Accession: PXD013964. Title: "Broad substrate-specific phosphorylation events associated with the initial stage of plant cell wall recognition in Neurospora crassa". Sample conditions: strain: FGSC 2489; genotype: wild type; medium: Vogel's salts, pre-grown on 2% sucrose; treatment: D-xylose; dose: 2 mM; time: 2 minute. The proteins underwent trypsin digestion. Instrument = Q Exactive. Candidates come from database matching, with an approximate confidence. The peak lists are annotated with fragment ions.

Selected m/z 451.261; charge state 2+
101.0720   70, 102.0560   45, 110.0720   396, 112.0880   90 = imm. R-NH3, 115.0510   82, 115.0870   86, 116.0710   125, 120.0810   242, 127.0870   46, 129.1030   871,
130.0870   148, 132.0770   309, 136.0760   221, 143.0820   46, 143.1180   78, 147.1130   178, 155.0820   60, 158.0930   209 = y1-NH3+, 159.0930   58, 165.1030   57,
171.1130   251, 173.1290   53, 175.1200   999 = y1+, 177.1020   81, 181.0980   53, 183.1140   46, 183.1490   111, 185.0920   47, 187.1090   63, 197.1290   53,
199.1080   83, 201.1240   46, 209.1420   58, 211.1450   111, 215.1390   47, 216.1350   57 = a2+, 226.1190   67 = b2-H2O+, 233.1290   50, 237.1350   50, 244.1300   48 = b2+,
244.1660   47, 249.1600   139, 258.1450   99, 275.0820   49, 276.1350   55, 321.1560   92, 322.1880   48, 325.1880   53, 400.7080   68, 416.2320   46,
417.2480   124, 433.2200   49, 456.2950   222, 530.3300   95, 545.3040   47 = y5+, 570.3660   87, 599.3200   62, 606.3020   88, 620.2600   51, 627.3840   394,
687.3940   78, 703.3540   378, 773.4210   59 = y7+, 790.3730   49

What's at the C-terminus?
Arginine (R).

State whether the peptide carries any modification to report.
No, none to report.

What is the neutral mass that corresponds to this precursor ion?
First m/z − 1.00728, then × 2: 900.507 Da.

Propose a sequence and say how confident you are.
1) KDLDAALR (confidence 90%)

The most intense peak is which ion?
Ion y1+ is the peak at m/z 175.1200: the last residue (R), charge 1+.

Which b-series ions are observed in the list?
b2.

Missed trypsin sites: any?
1 missed: after K1.

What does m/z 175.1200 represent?
You are looking at y1+ at m/z 175.1200, which corresponds to the last residue (R), charge 1+.